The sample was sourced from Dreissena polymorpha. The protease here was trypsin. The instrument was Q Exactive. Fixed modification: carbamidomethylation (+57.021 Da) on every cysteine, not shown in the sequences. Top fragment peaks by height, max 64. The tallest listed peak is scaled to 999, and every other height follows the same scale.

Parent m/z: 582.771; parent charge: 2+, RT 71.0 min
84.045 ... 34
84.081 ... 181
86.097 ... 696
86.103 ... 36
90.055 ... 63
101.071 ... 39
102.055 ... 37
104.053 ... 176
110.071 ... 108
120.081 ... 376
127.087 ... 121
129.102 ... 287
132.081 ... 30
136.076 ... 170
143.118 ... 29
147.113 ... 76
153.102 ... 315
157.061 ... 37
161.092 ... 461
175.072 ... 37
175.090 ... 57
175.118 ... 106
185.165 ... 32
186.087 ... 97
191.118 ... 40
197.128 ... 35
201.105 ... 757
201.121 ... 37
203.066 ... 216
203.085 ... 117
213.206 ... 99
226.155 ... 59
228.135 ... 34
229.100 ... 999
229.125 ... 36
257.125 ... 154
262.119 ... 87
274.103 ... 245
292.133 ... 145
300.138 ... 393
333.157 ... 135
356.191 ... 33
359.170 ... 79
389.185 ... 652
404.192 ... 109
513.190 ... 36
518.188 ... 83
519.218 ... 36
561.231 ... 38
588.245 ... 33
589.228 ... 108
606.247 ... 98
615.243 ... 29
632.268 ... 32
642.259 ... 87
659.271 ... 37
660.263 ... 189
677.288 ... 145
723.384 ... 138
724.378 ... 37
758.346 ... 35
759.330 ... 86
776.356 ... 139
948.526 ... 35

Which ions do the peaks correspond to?
* 90.055 = y1+ +A
* 161.092 = y2+ +A
* 292.133 = y3+ +M
* 389.185 = y4+ +P
* 203.066 = b2+ +SD
* 274.103 = b3+ +A
* 606.247 = b6+ +FNA
* 677.288 = b7+ +A
* 776.356 = b8+ +V
* 518.188 = b5-NH3+
* 588.245 = b6-H2O+
* 589.228 = b6-NH3+
* 659.271 = b7-H2O+
* 660.263 = b7-NH3+
* 758.346 = b8-H2O+
* 759.330 = b8-NH3+
* 175.072 = a2+
* 257.125 = internal NAA
* 300.138 = internal PMA
* 333.157 = internal AFN
* 356.191 = internal NAAV
* 404.192 = internal AFNA
* 104.053 = imm M
* 120.081 = imm F

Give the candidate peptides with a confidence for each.
SDAFNAAVPMAA [99%]

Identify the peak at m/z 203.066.
m/z 203.066 is labelled b2+, which refers to the first 2 residues (SD), charge 1+.

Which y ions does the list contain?
y1, y2, y3 and y4.

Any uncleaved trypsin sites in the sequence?
No.

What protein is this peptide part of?
Actin-modulator (DPMN_004108, A0A9D4RVD9), residues 408 to 419.